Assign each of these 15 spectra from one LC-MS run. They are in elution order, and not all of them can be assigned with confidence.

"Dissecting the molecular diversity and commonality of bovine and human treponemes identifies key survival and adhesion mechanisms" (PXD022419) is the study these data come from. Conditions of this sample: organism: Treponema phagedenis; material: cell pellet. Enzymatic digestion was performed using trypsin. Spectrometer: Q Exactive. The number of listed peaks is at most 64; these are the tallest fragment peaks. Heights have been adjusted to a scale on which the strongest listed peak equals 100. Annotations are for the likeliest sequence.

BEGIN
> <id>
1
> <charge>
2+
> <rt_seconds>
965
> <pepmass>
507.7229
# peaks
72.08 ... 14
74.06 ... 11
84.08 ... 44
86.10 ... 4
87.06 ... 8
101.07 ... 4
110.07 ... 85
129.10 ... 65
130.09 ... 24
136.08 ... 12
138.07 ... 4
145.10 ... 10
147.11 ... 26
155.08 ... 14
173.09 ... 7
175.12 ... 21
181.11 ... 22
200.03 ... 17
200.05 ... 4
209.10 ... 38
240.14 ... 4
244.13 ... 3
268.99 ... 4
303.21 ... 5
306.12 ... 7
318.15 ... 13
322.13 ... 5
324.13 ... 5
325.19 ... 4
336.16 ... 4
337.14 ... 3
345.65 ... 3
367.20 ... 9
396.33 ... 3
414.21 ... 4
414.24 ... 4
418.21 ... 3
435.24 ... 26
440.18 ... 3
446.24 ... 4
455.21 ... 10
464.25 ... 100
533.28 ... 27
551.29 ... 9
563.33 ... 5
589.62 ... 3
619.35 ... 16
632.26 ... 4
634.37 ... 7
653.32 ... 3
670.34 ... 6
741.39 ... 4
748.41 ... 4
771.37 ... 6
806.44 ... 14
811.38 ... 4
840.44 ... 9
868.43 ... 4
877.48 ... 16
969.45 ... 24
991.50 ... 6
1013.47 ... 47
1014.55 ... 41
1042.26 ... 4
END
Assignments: none
Shortlist: no peptide assigned
Neutral mass: 1013.431 Da
Some peaks fit a peptide that may have been co-isolated: HADKVPGYK [z=2] - y1 147.11, b2 209.10, b3 324.13, y3 367.20, y4 464.25, b5 551.29, y7 806.44, b8 868.43, y8 877.48

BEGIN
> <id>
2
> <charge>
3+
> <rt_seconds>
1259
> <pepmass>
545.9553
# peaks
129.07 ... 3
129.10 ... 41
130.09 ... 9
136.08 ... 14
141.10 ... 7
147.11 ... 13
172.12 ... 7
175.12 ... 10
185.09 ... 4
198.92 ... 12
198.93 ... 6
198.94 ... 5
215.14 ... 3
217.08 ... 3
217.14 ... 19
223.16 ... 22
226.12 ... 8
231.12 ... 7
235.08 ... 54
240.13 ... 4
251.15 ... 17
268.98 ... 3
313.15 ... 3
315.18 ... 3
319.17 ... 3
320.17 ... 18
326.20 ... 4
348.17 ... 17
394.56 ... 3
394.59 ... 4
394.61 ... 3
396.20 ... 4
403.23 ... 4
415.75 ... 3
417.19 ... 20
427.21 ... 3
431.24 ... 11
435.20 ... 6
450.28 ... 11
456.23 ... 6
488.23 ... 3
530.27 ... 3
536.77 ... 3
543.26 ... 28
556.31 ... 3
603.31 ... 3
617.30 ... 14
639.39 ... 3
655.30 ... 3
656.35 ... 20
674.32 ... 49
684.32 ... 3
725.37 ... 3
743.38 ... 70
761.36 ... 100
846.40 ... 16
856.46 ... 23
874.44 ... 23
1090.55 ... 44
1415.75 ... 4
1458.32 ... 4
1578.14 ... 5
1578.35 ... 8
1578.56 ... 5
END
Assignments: y1 +R 175.12, y3 +QQ 431.24, y5 +GE 617.30, y6 +G 674.32, y7 +S 761.36, y8 +L 874.44, b4 450.28, b3-NH3 320.17, internal PSQ 313.15
Shortlist:
#1 AKHLPSQLSGGEQQR	90%
Monoisotopic mass: 1634.8489 Da
Share of listed intensity explained: 29%
Cleavages seen: 7 of 14
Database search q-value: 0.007
Neutral mass: 1634.844 Da

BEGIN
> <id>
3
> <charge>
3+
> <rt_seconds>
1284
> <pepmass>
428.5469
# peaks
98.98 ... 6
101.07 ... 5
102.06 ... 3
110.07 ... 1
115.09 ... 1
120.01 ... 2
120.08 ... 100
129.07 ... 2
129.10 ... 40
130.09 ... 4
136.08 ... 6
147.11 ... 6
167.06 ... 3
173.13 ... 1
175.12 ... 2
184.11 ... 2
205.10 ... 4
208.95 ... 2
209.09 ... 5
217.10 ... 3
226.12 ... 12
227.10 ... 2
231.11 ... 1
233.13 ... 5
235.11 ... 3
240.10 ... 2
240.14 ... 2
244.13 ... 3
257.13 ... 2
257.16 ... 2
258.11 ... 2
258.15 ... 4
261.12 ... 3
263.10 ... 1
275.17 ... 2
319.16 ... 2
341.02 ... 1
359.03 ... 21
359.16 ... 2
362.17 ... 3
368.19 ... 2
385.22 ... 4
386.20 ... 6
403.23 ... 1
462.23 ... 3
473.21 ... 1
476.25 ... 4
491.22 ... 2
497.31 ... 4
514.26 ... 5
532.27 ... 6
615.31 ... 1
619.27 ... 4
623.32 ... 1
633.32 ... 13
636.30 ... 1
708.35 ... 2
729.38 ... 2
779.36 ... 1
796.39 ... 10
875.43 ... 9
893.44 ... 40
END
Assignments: y1 +K 147.11, y2 +Q 275.17, y3 +Q 403.23, y4 +E 532.27, y5 +T 633.32, y6 +Y 796.39, y7 +P 893.44, b2 +FD 263.10, y1-H2O 129.10, y1-NH3 130.09, y2-H2O 257.16, y2-NH3 258.15, y3-H2O 385.22, y3-NH3 386.20, y4-H2O 514.26, y5-H2O 615.31, y6-NH3 779.36, y7-H2O 875.43, a2 235.11, internal PY-CO 233.13, internal EQ-H2O 240.10, internal DK 244.13, internal QQ 257.13, internal EQ 258.11, internal PY 261.12, internal TEQ 359.16, internal PYT 362.17, internal PYTE 491.22, internal PYTEQ 619.27, immonium Q 101.07, immonium E 102.06, immonium F 120.08, immonium Y 136.08
Shortlist:
#1 FDKPYTEQQK	99%
Monoisotopic mass: 1282.6194 Da
Share of listed intensity explained: 76%
Cleavages seen: 8 of 9
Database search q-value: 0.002
Neutral mass: 1282.619 Da

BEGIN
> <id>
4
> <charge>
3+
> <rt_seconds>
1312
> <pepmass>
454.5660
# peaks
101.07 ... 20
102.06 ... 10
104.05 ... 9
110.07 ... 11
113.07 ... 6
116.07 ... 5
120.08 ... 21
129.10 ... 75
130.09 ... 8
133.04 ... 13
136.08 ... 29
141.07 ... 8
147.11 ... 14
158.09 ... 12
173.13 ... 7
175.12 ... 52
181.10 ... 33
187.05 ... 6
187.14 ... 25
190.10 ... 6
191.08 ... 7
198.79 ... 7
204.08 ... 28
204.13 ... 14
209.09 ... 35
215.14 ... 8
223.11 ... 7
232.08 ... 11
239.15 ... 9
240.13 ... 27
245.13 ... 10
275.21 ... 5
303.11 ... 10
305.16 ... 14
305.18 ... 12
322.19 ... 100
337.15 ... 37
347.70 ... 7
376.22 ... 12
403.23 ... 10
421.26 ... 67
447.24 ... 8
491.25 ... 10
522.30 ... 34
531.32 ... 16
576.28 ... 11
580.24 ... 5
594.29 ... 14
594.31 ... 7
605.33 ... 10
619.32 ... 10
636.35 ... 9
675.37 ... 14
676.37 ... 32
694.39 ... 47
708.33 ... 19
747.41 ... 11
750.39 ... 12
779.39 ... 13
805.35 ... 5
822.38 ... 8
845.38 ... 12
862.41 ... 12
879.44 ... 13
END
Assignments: y1 +R 175.12, y2 +F 322.19, y3 +V 421.26, y4 +T 522.30, y5 +N 636.35, y6 +N 750.39, y7 +E 879.44, b10++ 594.29, y1-NH3 158.09, y2-NH3 305.16, y5-NH3 619.32, y7-NH3 862.41, b2-H2O 209.09, b3-H2O 337.15, b6-H2O 708.33, b7-H2O 822.38, a1 102.06, immonium Q 101.07, immonium F 120.08
Shortlist:
#1 EPQKENNTVFR	99%
Monoisotopic mass: 1360.6735 Da
Share of listed intensity explained: 44%
Cleavages seen: 7 of 10
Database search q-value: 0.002
Neutral mass: 1360.676 Da
Likely also present: C(+57.02)AALDATGK [z=2] - y1 147.11, y2 204.13, b2 232.08, b3 303.11, y3 305.18, y4 376.22, y5 491.25, y7 675.37

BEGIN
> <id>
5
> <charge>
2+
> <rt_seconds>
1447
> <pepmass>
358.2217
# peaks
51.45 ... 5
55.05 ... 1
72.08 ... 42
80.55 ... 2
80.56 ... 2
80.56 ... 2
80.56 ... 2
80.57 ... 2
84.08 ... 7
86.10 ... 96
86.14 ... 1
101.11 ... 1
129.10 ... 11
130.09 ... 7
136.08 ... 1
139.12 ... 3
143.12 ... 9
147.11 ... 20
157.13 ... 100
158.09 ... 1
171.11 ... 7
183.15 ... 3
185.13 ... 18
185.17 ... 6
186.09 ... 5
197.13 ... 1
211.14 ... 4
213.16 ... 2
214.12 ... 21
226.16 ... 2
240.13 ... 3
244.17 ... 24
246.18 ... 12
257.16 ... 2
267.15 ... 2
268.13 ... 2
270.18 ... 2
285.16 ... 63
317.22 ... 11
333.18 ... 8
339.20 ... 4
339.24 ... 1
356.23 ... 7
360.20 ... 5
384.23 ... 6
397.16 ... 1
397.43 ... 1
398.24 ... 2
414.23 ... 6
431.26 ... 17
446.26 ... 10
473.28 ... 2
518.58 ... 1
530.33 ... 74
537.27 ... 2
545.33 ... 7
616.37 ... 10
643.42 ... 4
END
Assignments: y1 +K 147.11, y3 +GE 333.18, y4 +L 446.26, y5 +V 545.33, y6 +A 616.37, b2 +VA 171.11, b3 +V 270.18, y1-H2O 129.10, y1-NH3 130.09, a2 143.12, immonium V 72.08, immonium K-NH3 84.08, immonium L/I 86.10, immonium K 101.11
Shortlist:
#1 VAVLGEK	75%
#2 other	25%
Neutral mass: 714.429 Da
Likely also present: AIVNAVK [z=2] - b2 185.13, y2 246.18, y3 317.22, b4 398.24, y4 431.26, y5 530.33, y6 643.42

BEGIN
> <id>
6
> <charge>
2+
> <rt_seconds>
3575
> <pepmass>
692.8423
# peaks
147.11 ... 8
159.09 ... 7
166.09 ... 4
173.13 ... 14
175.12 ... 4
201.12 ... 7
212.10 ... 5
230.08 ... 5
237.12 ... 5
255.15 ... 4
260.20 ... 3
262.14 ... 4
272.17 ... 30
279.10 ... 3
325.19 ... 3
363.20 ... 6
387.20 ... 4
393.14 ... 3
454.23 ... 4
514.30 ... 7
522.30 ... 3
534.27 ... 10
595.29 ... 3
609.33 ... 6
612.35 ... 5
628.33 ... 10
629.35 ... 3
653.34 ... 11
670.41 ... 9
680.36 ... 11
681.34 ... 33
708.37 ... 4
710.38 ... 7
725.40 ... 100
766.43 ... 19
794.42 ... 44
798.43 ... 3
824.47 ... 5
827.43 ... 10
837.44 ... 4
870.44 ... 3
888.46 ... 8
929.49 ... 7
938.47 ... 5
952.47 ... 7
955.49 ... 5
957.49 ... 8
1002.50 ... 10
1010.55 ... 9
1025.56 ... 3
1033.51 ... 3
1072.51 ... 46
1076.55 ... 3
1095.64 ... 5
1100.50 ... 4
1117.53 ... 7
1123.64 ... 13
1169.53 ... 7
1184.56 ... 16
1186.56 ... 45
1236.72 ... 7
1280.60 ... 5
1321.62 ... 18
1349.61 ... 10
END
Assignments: none
Shortlist: not identified
Neutral mass: 1383.670 Da
Some peaks fit a peptide that may have been co-isolated: RTEFFLYDNYPNLEPR [z=3] - y1 175.12, y2 272.17, b3 387.20, y4 514.30, b4 534.27, b5 681.34, y6 725.40, b6 794.42, y7 888.46, b7 957.49, y8 1002.50, b8 1072.51, y9 1117.53, b9 1186.56, y10 1280.60, b10 1349.61

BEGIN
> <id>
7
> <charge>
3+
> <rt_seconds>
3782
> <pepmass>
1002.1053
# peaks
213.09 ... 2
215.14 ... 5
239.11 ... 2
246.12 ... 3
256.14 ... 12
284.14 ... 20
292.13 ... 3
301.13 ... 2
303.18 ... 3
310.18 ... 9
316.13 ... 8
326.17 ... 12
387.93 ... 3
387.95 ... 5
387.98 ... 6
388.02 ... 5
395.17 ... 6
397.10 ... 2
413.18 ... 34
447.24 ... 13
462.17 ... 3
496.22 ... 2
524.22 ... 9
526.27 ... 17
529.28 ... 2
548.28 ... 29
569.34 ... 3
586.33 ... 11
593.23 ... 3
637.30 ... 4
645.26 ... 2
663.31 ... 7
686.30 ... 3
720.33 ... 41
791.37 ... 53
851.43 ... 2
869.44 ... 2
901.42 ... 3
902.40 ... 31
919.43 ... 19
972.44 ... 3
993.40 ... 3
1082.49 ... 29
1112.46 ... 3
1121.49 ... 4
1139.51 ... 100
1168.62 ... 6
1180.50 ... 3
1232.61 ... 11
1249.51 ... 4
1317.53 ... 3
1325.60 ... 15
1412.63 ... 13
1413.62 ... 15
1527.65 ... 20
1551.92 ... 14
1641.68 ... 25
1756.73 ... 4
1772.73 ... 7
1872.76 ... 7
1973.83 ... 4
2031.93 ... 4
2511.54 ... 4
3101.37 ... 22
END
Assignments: none
Shortlist: none found
Neutral mass: 3003.294 Da
Some peaks fit a peptide that may have been co-isolated: LTEPWELC(+57.02)TTMNDSWGYQAGDTHYK [z=3] - b2 215.14, y2 310.18, y3 447.24, y4 548.28, y5 663.31, y6 720.33, y7 791.37, b7 869.44, y8 919.43, y9 1082.49, y10 1139.51, y11 1325.60, y12 1412.63, y13 1527.65, y15 1772.73

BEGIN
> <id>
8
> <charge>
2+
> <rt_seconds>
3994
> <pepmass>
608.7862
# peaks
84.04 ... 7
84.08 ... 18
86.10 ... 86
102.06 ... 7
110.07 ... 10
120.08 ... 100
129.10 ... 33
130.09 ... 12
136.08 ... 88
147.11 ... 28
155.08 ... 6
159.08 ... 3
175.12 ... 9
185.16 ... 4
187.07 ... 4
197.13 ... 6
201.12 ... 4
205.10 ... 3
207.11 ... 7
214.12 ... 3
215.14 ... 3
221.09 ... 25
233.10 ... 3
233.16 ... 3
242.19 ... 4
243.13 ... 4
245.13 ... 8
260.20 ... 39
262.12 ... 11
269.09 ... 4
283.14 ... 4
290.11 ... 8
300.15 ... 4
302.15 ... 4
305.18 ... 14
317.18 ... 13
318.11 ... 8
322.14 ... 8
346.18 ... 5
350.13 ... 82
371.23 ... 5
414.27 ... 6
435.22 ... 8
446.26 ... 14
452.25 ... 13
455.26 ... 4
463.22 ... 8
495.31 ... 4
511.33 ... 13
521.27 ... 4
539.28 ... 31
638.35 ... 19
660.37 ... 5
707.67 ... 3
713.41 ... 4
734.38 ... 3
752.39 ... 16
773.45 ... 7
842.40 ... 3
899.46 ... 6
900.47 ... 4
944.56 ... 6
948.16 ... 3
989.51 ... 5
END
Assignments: none
Shortlist: not identified
Neutral mass: 1215.558 Da

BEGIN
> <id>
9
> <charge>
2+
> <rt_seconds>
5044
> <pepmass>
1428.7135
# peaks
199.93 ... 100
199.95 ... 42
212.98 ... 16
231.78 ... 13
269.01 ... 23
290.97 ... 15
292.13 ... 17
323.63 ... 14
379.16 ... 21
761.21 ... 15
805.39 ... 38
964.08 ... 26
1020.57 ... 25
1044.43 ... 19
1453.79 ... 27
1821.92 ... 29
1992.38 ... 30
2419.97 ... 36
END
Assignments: none
Shortlist: none found
Neutral mass: 2855.412 Da

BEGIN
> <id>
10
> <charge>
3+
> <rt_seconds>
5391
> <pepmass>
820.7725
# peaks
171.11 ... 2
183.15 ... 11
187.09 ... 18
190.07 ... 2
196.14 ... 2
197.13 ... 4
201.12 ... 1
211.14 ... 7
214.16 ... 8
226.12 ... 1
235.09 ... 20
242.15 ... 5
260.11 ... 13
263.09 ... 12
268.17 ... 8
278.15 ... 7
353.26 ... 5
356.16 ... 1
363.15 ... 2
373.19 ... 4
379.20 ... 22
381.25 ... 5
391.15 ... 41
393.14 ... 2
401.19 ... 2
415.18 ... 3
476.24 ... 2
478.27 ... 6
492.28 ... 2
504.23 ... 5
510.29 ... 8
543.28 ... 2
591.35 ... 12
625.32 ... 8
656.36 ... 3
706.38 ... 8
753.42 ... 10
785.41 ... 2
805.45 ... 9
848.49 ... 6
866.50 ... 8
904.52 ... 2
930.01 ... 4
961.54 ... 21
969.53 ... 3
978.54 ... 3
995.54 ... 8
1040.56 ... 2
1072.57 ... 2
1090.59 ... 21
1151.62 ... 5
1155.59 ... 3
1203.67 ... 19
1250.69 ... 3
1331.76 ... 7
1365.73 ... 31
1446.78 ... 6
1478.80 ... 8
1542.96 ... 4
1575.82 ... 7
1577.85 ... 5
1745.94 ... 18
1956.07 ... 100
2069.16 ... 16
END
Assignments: none
Shortlist: no peptide assigned
Neutral mass: 2459.296 Da

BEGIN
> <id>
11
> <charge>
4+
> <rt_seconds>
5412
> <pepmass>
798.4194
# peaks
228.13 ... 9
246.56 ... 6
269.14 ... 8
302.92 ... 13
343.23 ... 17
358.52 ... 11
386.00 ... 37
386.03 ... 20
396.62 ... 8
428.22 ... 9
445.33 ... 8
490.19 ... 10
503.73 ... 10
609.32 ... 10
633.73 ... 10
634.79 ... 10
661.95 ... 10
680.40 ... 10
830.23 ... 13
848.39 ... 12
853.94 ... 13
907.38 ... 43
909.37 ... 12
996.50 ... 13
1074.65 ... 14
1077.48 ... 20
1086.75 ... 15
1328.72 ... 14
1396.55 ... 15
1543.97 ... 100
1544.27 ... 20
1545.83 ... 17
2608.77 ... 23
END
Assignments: y3 +PVK 343.23, y9 1074.65, y12++ +GLD 680.40, y14 +AD 1545.83, b9 907.38, b10++ +V 503.73, b11 +A 1077.48, y27-NH3++ 1328.72, internal GVA 228.13
Shortlist:
#1 KC(+57.02)NDFGAGGVAVAVGELADGLDIYLDKVPVK	60%
#2 other	40%
Neutral mass: 3189.648 Da

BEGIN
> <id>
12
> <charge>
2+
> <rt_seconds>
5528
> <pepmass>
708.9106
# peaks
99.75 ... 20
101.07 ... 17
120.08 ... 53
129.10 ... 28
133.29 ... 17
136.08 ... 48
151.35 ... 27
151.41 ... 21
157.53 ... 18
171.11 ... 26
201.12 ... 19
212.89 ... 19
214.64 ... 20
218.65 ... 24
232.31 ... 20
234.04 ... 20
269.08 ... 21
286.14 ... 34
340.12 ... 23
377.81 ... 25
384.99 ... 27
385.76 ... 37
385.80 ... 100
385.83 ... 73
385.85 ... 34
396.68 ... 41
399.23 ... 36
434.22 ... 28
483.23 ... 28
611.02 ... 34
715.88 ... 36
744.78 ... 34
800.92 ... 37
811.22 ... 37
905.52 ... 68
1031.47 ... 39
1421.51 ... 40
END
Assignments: y9 905.52, b2 +LG 171.11, b4 +LD 399.23, y1-H2O 129.10
Shortlist:
#1 LGLDLSGGMSIIIK	60%
#2 other	40%
Neutral mass: 1415.807 Da

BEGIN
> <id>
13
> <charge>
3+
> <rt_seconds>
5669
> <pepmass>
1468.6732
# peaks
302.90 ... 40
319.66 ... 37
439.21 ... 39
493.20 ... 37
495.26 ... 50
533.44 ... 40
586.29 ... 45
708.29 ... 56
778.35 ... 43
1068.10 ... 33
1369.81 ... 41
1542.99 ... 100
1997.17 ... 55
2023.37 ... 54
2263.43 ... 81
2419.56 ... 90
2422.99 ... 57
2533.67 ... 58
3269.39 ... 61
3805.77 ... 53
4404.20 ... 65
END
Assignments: none
Shortlist: unknown
Neutral mass: 4402.998 Da

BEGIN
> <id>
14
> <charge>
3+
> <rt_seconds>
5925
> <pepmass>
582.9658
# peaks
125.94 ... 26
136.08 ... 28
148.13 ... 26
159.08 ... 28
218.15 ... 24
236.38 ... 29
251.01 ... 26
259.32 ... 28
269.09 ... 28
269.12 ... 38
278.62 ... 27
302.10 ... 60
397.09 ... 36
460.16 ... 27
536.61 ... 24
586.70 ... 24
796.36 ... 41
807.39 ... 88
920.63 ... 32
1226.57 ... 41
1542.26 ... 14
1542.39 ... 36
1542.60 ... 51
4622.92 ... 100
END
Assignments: none
Shortlist: no peptide assigned
Neutral mass: 1745.876 Da

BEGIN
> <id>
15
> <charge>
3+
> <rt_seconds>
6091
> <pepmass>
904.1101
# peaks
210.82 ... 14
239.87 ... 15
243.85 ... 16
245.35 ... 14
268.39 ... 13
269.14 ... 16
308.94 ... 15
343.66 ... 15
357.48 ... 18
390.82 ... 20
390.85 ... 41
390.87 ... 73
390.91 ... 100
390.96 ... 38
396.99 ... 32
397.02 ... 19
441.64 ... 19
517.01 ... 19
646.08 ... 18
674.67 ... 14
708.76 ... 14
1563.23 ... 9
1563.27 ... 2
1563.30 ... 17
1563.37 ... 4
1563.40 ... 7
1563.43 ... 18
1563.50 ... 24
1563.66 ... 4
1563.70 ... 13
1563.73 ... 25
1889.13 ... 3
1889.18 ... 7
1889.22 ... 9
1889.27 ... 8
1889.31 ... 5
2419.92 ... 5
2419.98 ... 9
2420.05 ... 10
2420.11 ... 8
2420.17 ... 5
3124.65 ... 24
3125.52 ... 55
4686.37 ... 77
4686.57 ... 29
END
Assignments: none
Shortlist: no peptide assigned
Neutral mass: 2709.308 Da